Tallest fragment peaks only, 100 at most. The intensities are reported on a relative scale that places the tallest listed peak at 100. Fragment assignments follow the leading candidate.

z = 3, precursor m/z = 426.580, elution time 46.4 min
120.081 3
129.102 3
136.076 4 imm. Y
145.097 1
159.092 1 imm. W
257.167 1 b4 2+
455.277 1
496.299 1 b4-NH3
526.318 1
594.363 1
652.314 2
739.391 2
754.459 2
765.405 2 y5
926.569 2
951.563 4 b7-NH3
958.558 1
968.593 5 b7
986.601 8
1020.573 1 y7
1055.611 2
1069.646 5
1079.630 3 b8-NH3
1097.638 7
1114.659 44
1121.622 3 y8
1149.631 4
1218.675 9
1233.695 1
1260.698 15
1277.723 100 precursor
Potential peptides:
1. RTVRIWRQY	90%
Modified residues: none
Elemental formula: C58H92N20O13
Monoisotopic mass: 1276.7153 Da
Stretches of unproven order: V3-R4, I5-R7, Q8-Y9

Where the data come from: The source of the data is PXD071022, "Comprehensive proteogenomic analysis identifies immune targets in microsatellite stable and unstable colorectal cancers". The sample derives from Homo sapiens. The sample: material: primary tumor tissue (colon); clinical group: colorectal adenocarcinoma; extract: HLA class I peptides (W6/32 immunoprecipitation). Peptides analyzed as is, no protease digest. Measurements were performed with Orbitrap Ascend as the instrument.